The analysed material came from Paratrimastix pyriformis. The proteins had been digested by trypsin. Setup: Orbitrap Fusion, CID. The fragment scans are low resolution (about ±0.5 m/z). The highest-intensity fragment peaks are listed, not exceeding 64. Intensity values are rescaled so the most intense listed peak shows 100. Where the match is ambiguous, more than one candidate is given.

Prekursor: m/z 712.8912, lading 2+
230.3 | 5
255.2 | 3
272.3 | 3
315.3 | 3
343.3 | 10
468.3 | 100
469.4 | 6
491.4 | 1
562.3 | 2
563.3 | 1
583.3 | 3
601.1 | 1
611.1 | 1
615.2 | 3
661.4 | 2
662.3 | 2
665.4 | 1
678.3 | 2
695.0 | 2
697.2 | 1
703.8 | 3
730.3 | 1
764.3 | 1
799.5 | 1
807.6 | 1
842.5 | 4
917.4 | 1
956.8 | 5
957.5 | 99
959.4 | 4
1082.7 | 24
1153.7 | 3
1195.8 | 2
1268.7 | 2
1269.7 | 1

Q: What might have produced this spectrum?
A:
- (tmt)-LPWSEDPVPR, 99%

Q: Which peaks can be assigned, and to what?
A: 255.2 is y2-NH3, 272.3 is y2, 315.3 is a1, 343.3 is b1, 468.3 is y4, 469.4 is y4 iso1, 583.3 is y5, 703.8 is parent-H2O^2, 842.5 is b5, 957.5 is b6, 1082.7 is y9, 1153.7 is b8

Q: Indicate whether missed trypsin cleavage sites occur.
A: Count: 0.

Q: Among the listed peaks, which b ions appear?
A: b1, b5, b6 and b8.